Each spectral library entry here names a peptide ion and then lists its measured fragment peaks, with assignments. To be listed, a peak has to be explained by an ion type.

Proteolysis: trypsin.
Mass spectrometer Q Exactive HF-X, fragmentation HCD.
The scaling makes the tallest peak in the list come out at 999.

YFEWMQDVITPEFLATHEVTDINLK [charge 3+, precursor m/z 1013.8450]
    120.083	258 = Imm-F
    136.077	357 = Imm-Y
    147.115	133 = y1
    159.094	344 = Imm-W
    227.106	90 = int PE
    244.095	108 = int QD
    260.110	119 = int MQ
    260.200	101 = y2
    277.122	167 = int FE
    283.148	999 = a2
    288.138	125 = int EW-CO
    298.122	121 = int EW-H2O
    311.143	865 = b2
    316.133	223 = int EW
    318.132	87 = int WM
    328.190	108 = int DVI
    343.165	224 = int QDV
    374.176	84 = int PEF
    374.244	261 = y3
    375.137	156 = int MQD
    440.187	851 = b3
    463.204	191 = int FEW
    474.207	138 = int MQDV
    487.329	306 = y4
    561.219	84 = int WMQD
    598.274	176 = a4
    626.268	332 = b4
    703.407	137 = y6
    757.310	140 = b5
    802.481	107 = y7
    863.965	647 = y15++
    864.467	791 = y15++ iso1
    914.489	480 = y16++
    914.991	706 = y16++ iso1
    931.525	116 = y8
    971.035	356 = y17++
    971.535	539 = y17++ iso1
    1020.571	151 = y18++
    1021.071	280 = y18++ iso1
    1068.587	143 = y9
    1069.584	160 = y9 iso1
    1078.081	217 = y19++
    1078.583	372 = y19++ iso1
    1133.609	185 = y20-NH3++
    1142.125	178 = y20++
    1169.627	150 = y10
    1207.647	205 = y21++
    1240.664	228 = y11
    1353.739	114 = y12
    1726.931	304 = y15
    1827.955	91 = y16
    1828.970	140 = y16 iso1
Posterior probability: 99%

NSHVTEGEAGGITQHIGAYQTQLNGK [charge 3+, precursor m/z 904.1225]
    110.073	547 = Imm-H
    129.104	128 = y1-H2O
    147.115	123 = y1
    204.137	258 = y2
    209.143	140 = int HV-CO
    237.138	285 = int HV
    301.155	94 = y3-NH3
    318.181	325 = y3
    321.134	336 = b3-H2O
    322.116	99 = b3-NH3
    339.145	971 = b3
    410.219	137 = a4
    421.190	117 = b4-NH3
    431.267	182 = y4
    438.215	802 = b4
    539.265	196 = b5
    559.325	101 = y5
    650.298	117 = b6-H2O
    660.377	164 = y6
    665.355	193 = y12++
    668.305	178 = b6
    759.859	447 = b15++
    779.913	101 = y14++
    816.402	284 = b16++
    837.099	543 = y24+++
    854.376	119 = b8
    880.438	94 = b18++
    893.472	184 = y17++
    898.454	551 = parent-NH3+++
    925.413	115 = b9
    928.995	191 = y18++
    951.501	157 = y8
    1022.033	320 = y20++
    1022.532	459 = y9
    1039.452	114 = b11
    1079.562	801 = y10
    1086.556	160 = y21++
    1128.571	167 = y22-NH3++
    1137.082	999 = y22++
    1152.547	93 = b12
    1186.615	418 = y23++
    1192.645	277 = y11
    1329.711	131 = y12
    1381.658	100 = b14
Posterior probability: 99%

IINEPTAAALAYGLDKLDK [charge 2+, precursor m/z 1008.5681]
    129.104	85 = y1-H2O
    147.115	96 = y1
    199.183	472 = a2
    216.101	140 = int NE-CO
    226.085	195 = int NE-H2O
    227.178	384 = b2
    228.137	76 = int IN
    244.096	528 = int NE
    252.137	47 = int PTA-H2O
    262.143	101 = y2
    270.149	53 = int PTA
    341.148	48 = int NEP
    341.223	662 = b3
    357.180	190 = int INE
    375.229	112 = y3
    412.225	61 = int PTAAA
    442.271	182 = a4
    453.239	78 = b4-NH3
    470.268	427 = b4
    503.325	165 = y4
    525.309	78 = int PTAAAL
    618.355	95 = y5
    731.438	42 = y6
    739.411	69 = b7
    773.937	652 = y15++
    788.461	283 = y7
    810.446	80 = b8
    829.456	81 = y16-H2O++
    838.461	109 = y16++
    881.484	83 = b9
    886.972	45 = y17-NH3++
    895.481	326 = y17++
    951.528	302 = y8
    999.569	58 = parent-H2O++
    1000.059	101 = parent-NH3++
    1022.566	383 = y9
    1135.650	274 = y10
    1206.687	357 = y11
    1277.730	330 = y12
    1348.763	113 = y13
    1449.815	117 = y14
    1528.848	63 = y15-H2O
    1529.861	68 = y15-H2O iso1
    1546.869	999 = y15
    1675.919	66 = y16
    1789.956	81 = y17
Posterior probability: 99%

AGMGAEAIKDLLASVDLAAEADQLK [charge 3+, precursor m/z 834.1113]
    104.055	178 = Imm-M
    129.104	120 = y1-H2O
    130.088	112 = y1-NH3
    147.114	187 = y1
    185.131	86 = int AI
    201.127	82 = int DL-CO
    229.120	99 = int DL
    260.199	94 = y2
    302.139	294 = int SVD
    373.176	221 = int ASVD
    388.171	97 = b5
    388.259	97 = y3
    503.288	127 = y4
    517.213	92 = b6
    529.275	92 = b11++
    574.326	361 = y5
    588.253	189 = b7
    621.340	149 = b13++
    655.849	168 = b14-H2O++
    701.341	234 = b8
    703.370	436 = y6
    771.905	251 = b16++
    774.408	999 = y7
    845.444	896 = y8
    958.531	271 = y9
    1057.545	342 = b11
    1073.562	653 = y10
    1170.624	237 = b12
    1172.625	187 = y11
    1241.658	176 = b13
    1259.653	141 = y12
    1330.694	155 = y13
Posterior probability: 99%

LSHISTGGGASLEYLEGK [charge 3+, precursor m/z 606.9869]
    110.073	222 = Imm-H
    129.104	363 = y1-H2O
    130.088	145 = y1-NH3
    136.077	336 = Imm-Y
    147.115	308 = y1
    173.131	725 = a2
    186.091	149 = int GGA
    201.126	456 = b2
    204.137	570 = y2
    315.171	312 = y3-H2O
    333.181	498 = y3
    338.187	325 = b3
    406.205	153 = int LEY
    446.268	299 = y4
    451.274	266 = b4
    475.744	187 = b11-H2O++
    720.363	176 = y6-H2O
    738.376	999 = y6
    753.397	182 = b8
    810.420	527 = b9
    851.462	322 = y7
    881.461	310 = b10
    938.496	456 = y8
    950.482	268 = b11-H2O
    968.488	203 = b11
Posterior probability: 99%

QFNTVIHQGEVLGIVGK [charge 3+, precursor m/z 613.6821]
    101.073	286 = a1
    110.073	652 = Imm-H
    120.083	999 = Imm-F
    129.104	678 = y1-H2O
    143.120	399 = int LG-CO
    147.115	364 = y1
    171.115	192 = int LG
    185.167	817 = int VI-CO
    186.126	263 = y2-H2O
    201.126	561 = int TV
    204.137	987 = y2
    213.163	309 = int VI
    229.121	651 = int EV
    248.143	443 = a2
    251.153	231 = int IH
    259.110	289 = b2-NH3
    303.206	699 = y3
    373.155	290 = b3-NH3
    411.722	200 = b7-H2O++
    473.315	515 = y5
    474.204	216 = b4-NH3
    572.290	188 = b5-H2O
    586.402	356 = y6
    607.680	689 = parent-H2O+++
    625.374	361 = y12++
    674.911	195 = y13++
    725.437	256 = y14++
    782.458	282 = y15++
    871.532	539 = y9
    999.587	251 = y10
    1000.593	296 = y10 iso1
    1136.655	199 = y11
Posterior probability: 99%